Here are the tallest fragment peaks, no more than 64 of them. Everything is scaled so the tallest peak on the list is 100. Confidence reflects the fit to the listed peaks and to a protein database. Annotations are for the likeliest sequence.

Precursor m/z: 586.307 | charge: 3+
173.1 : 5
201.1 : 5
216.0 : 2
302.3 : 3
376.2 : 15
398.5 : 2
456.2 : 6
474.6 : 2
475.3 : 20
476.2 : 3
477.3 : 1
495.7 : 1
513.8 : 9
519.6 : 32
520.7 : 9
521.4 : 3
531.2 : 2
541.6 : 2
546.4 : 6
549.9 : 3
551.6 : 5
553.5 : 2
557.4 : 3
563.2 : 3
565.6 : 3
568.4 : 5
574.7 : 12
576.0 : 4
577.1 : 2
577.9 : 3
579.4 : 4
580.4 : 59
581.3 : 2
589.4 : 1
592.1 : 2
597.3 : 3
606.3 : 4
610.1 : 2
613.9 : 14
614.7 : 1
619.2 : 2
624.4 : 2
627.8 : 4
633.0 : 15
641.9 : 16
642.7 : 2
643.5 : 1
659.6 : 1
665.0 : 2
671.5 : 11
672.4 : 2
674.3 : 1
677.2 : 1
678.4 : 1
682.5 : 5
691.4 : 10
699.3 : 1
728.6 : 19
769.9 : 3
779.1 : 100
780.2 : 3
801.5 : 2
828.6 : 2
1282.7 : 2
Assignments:
y1	376.2
y2	475.3
y3	546.4
y6++	456.2
y8++	613.9
y9++	671.5
y10++	728.6
y11++	779.1
y11+++	519.6
y12+++	557.4
b2	201.1
b3	302.3
b5	531.2
b9++	549.9
b10++	606.3
b11++	641.9
b12++	691.4
y11-H2O++	769.9
y11-H2O+++	513.8
b10-H2O++	597.3
b11-H2O++	633.0
b12-H2O++	682.5
a2	173.1
p-H2O+++	580.4
y2 M+1	476.2
Peptide: SLTNDWEDHLAVK[TMT6plex]
Confidence: 99%
Other candidates: n/a
Mods: a TMT 6/10/11-plex tag on K13
Chemical formula: C75[13C]4H122N19[15N]O25
Theoretical neutral mass: 1755.8995 Da
Intensity explained: 79%
Observed mass: 1755.899 Da
Order not shown by the fragments: W6-E7, D8-H9

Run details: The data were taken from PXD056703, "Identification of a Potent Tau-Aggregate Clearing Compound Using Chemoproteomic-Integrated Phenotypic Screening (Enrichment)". Species: Homo sapiens. Live SH-SY5Y cells treated with probe (5 µM) ± competitor (25 µM) 30 min; lysis, CuAAC click to biotin-azide, MeOH/CHCl3 precipitation, reduction/alkylation, streptavidin enrichment, on-bead trypsin digestion, TMT labelling, fractionation; Orbitrap Fusion Lumos. The sample: strain: SH-SY5Y; material: cell lysate; extract: streptavidin enrichment of probe-labelled proteins. Enzyme: trypsin. Peptides were fragmented with CID and the spectra were recorded on Orbitrap Fusion Lumos. Fragment masses are of low resolution, good to about 0.5 m/z.